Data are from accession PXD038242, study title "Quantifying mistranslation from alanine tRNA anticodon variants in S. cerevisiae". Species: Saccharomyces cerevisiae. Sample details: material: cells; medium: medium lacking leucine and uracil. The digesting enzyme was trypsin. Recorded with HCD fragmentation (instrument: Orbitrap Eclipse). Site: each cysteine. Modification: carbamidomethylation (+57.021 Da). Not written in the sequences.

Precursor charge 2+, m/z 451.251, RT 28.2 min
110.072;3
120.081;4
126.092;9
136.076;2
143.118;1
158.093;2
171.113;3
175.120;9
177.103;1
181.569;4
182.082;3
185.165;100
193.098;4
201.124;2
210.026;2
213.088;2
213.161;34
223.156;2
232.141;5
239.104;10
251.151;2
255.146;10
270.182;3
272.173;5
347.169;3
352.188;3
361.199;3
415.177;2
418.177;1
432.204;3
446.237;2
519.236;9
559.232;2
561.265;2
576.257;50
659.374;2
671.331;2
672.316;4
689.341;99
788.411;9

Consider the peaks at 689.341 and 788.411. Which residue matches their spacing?
That is a gap of 99.070, so it matches valine (V) (residue mass 99.068).

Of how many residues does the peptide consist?
Residue count: 8.

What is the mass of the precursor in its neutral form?
Subtract 1.00728 from the m/z and multiply the result by 2: 900.487 Da.

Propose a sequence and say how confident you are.
LVLGSCPR - 99%

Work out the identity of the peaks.
143.118: LG-CO internal | 158.093: y1-NH3 | 171.113: LG internal | 175.120: y1 | 185.165: a2 | 213.161: b2 | 255.146: y2-NH3 | 270.182: VLG internal | 272.173: y2 | 415.177: y3-NH3 | 418.177: LGSC internal | 432.204: y3 | 519.236: y4 | 559.232: y5-NH3 | 576.257: y5 | 671.331: y6-H2O | 672.316: y6-NH3 | 689.341: y6 | 788.411: y7

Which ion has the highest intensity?
The peak at m/z 185.165 is assigned to a2, which represents the first 2 residues (LV), charge 1+, minus CO.

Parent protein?
ATP-dependent RNA helicase DBP10 (DBP10, Q12389), residues 593 to 600.

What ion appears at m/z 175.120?
The signal at m/z 175.120 corresponds to y1, namely the last residue (R), charge 1+.

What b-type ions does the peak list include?
b2.